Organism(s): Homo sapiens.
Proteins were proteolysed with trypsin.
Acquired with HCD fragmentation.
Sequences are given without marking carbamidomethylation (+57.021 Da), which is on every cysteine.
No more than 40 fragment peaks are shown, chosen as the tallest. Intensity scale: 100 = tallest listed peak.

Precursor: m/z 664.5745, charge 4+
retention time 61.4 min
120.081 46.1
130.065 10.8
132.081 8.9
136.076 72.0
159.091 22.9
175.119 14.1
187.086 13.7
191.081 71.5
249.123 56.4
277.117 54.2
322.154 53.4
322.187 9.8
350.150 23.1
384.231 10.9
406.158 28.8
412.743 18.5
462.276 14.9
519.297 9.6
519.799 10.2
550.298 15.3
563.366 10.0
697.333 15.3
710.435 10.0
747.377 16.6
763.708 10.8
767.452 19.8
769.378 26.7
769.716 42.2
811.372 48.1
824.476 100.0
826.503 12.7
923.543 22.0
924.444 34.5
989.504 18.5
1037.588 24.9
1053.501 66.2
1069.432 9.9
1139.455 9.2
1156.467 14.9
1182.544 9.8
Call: YWSGNSEFHFYSINVGGFFKLR
Certainty: 90%
Monoisotopic mass: 2654.2706 Da | Share of listed intensity explained: 61% | Protein match: Tumor necrosis factor ligand superfamily member 11 (TNFSF11, O14788) | Position in protein: 263-284 | Organism: Homo sapiens | Order taken from the database: Y1-W2, S3-I13, F19-L21
Peak identities: 120.081 Imm-F | 136.076 Imm-Y | 159.091 Imm-W | 175.119 y(1)+ | 249.123 internal EF-CO | 277.117 internal EF | 322.154 a(2)+ | 350.150 b(2)+ | 384.231 y(6)++ | 412.743 y(7)++ | 462.276 y(8)++ | 519.297 y(9)++ | 519.799 y(9)++ 13C | 563.366 y(4)+ | 710.435 y(5)+ | 767.452 y(6)+ | 769.378 y(20)+++ | 769.716 y(20)+++ 13C | 824.476 y(7)+ | 923.543 y(8)+ | 1037.588 y(9)+